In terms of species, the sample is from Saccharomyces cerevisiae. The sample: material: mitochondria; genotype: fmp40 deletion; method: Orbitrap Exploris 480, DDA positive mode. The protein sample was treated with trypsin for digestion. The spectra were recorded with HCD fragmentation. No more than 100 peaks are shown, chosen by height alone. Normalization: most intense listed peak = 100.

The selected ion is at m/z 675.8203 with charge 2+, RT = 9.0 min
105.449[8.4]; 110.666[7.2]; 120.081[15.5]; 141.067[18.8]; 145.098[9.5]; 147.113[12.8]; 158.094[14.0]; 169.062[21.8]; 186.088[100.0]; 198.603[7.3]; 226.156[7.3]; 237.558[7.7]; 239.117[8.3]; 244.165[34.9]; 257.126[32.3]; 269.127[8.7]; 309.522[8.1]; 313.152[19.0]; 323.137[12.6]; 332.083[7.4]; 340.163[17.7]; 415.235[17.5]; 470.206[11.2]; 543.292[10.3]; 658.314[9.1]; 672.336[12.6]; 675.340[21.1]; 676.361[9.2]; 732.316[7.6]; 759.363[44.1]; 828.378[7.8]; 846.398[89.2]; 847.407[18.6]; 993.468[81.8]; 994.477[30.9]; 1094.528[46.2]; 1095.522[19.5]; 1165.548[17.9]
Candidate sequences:
  ANATFSSEQGNPK (firm, 99%)
Modifications: none; Elemental formula: C56H87N17O22; Error: +3.6 ppm; Matched intensity: 80%; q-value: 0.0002; Protein match: Uncharacterized mitochondrial membrane protein FMP10 (FMP10, P40098); Protein positions: 229-241; Organism: Saccharomyces cerevisiae; Precursor neutral mass: 1349.626 Da
Assigned peaks: y1 (147.113); y2 (244.165); y4 (415.235); y5 (543.292); y6 (672.336); y7 (759.363); y8 (846.398); y9 (993.468); y10 (1094.528); y11 (1165.548); b2 (186.088); b3 (257.126); y2-H2O (226.156); y8-H2O (828.378); b2-NH3 (169.062); b3-H2O (239.117); b4-H2O (340.163); a2 (158.094); GNP internal (269.127); immonium F (120.081); y8 iso1 (847.407); y9 iso1 (994.477); y10 iso1 (1095.522)